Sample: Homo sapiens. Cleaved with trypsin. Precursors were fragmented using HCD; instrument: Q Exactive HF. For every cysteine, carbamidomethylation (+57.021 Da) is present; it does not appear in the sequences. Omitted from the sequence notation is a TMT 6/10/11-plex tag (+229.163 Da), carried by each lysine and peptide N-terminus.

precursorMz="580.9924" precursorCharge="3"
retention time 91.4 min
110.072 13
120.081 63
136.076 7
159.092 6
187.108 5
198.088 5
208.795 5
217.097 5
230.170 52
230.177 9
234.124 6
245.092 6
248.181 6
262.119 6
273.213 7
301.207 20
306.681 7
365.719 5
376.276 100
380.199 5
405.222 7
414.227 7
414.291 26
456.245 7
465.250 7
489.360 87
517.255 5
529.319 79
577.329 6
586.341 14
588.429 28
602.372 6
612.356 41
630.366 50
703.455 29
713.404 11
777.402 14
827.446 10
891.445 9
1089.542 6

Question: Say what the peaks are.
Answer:
y1 +K 376.276
y2 +I 489.360
y3 +V 588.429
y4 +D 703.455
b1 +A 301.207
b2 +L 414.291
b3 +D 529.319
b4 +T 630.366
b5 +M[Oxidation] 777.402
b6 +N 891.445
b4-H2O 612.356
b5-CH4SO 713.404
b6-CH4SO 827.446
b8-CH4SO 1089.542
a1 273.213
a4 602.372
int(NF-CO) 234.124
int(NF) 262.119
Imm-F 120.081
intact tag 230.170

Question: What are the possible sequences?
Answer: {"ALDTM[Oxidation]NFDVIK": 0.99}